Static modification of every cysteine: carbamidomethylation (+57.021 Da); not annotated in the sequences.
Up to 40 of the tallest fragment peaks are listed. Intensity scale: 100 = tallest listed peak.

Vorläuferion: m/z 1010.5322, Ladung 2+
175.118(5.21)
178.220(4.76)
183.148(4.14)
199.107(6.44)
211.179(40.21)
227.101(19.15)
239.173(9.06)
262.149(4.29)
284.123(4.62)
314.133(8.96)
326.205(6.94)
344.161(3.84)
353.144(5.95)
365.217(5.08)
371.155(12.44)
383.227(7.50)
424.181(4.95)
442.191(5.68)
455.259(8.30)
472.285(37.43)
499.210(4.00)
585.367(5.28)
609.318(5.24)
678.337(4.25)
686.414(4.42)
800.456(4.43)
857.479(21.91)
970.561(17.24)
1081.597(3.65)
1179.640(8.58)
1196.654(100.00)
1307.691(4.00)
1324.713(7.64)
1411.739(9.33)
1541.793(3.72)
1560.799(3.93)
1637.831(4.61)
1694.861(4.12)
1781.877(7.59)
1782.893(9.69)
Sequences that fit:
  [Delta:H(2)C(2)]-LVSGPESQPEIGNTLPLSR, 0.85
Mods: an acetaldehyde adduct on the N-terminus
Monoisotopic mass: 2019.0637 Da
Error: -6.8 ppm
Explained intensity: 90%
Neutral mass: 2019.050 Da
Order taken from the database: L1-V2, P5-E6, P9-E10, P16-L17
Annotated peaks:
175.118: y(1)
199.107: int PE-CO
211.179: a(2)
227.101: int PE
239.173: b(2)
262.149: y(2)
284.123: int GPE
314.133: int PES
326.205: b(3)
365.217: b(4)-H2O
371.155: int SGPE
383.227: b(4)
442.191: int PESQ
455.259: y(4)-NH3
472.285: y(4)
585.367: y(5)
609.318: b(6)
678.337: b(7)-H2O
686.414: y(6)
800.456: y(7)
857.479: y(8)
970.561: y(9)
1081.597: y(10)-H2O
1196.654: y(11)
1307.691: y(12)-NH3
1324.713: y(12)
1411.739: y(13)
1637.831: y(15)
1694.861: y(16)
1781.877: y(17)
1782.893: y(17) isotope

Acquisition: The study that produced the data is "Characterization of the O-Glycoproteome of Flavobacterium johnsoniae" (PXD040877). Material from Flavobacterium johnsoniae UW101 was analysed. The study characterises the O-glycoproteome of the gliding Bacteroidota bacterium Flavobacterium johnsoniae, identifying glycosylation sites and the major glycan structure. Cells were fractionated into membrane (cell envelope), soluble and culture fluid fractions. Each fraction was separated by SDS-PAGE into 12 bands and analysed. The sample: strain: UW101; material: soluble fraction; extract: SDS-PAGE gel bands, trypsin digest. Digestion of the proteins employed trypsin. What were the spectra measured on? Orbitrap Fusion Lumos.